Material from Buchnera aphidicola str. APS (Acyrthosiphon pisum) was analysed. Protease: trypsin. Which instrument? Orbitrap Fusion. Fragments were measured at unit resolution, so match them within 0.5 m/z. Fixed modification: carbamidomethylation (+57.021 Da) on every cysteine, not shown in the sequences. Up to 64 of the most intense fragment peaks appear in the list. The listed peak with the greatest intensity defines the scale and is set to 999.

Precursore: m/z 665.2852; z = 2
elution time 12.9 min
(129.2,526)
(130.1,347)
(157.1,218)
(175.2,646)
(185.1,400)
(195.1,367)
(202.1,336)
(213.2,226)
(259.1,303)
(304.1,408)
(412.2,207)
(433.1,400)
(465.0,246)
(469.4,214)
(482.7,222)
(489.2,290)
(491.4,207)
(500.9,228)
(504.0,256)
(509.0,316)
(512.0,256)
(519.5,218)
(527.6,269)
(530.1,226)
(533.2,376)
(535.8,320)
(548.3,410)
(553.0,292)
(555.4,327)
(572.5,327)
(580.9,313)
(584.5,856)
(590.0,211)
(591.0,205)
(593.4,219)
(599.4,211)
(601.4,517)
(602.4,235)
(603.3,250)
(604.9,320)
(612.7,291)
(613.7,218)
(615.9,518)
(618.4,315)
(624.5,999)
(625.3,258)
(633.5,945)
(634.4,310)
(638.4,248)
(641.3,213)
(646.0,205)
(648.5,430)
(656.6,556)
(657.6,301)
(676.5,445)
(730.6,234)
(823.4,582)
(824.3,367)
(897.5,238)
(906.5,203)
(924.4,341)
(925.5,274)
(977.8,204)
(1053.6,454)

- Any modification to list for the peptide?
  Yes, the following: oxidation on M2.

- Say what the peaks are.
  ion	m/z
y1	175.2
y2	304.1
y3	433.1
y4	548.3
y5	676.5
y6	823.4
y6++	412.2
y7	924.4
y8	1053.6
y8++	527.6
b7	897.5
y1-H2O	157.1
y7-H2O	906.5
b2-H2O	259.1
b4-H2O	489.2
parent-H2O++	656.6
y6 13C	824.3

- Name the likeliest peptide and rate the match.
  EM[Oxidation]ETFKDEER, secure, 99%

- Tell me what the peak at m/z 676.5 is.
  m/z 676.5 corresponds to y5, i.e. the last 5 residues (KDEER), charge 1+.